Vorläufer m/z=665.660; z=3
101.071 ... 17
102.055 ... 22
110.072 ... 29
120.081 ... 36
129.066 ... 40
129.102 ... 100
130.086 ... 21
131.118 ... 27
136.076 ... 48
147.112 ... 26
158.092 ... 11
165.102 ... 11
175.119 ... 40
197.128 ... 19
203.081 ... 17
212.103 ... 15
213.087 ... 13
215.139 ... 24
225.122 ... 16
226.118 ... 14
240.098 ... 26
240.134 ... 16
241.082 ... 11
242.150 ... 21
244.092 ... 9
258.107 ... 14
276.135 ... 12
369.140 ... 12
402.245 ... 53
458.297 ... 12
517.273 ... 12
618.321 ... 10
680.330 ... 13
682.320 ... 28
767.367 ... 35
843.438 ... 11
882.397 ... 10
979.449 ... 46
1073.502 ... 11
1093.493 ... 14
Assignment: IQEQFQKNPDSYN[Deamidated]GAVR
Estimated confidence: 0.99
Molecular formula: C86H131N25O30; Monoisotopic mass: 1993.9494 Da; Matched intensity: 44%; Bond coverage: 9 of 16; Source protein: NudC domain-containing protein 3 (NUDCD3, Q8IVD9); Location: 171-187; Precursor neutral mass: 1993.958 Da
What each peak is: 402.245 y4, 136.076 Imm-Y, 979.449 y9, 175.119 y1, 120.081 Imm-F, 767.367 y7, 102.055 Imm-E, 242.150 b2, 101.071 Imm-Q, 225.122 b2-NH3, 1093.493 y10, 680.330 y6, 517.273 y5, 158.092 y1-NH3, 882.397 y8, 244.092 int(N[Deamidated]GA)

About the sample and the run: The sample derives from Homo sapiens. The sample: strain: HUVEC (primary human umbilical vein endothelial cells); material: endothelial cells; treatment: interleukin 1-beta; extract: cytoplasmic fraction; method: Q Exactive, data-dependent acquisition, label-free. For digestion, trypsin was used. Fragmentation | HCD.